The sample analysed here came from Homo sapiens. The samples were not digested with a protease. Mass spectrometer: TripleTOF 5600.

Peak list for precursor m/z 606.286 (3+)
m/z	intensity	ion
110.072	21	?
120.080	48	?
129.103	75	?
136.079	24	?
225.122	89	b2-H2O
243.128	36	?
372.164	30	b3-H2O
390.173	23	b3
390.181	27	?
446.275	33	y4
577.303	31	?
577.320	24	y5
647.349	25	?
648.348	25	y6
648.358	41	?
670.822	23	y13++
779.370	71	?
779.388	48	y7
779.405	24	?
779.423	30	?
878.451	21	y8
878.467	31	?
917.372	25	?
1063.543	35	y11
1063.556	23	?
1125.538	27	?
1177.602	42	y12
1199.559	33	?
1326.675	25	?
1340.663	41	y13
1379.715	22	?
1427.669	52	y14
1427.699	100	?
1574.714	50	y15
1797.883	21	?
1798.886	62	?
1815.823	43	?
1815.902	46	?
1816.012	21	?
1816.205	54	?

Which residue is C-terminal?
Asparagine, N.

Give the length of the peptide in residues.
Length: 17 residues.

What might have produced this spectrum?
[Acetyl]-SIM[Oxidation]SYNGGAVMAMKGKN
Conf.: 99%
Runners-up: none

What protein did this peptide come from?
Proteasome subunit beta type-3 (PSMB3, P49720), residues 2 to 18.

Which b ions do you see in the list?
b3.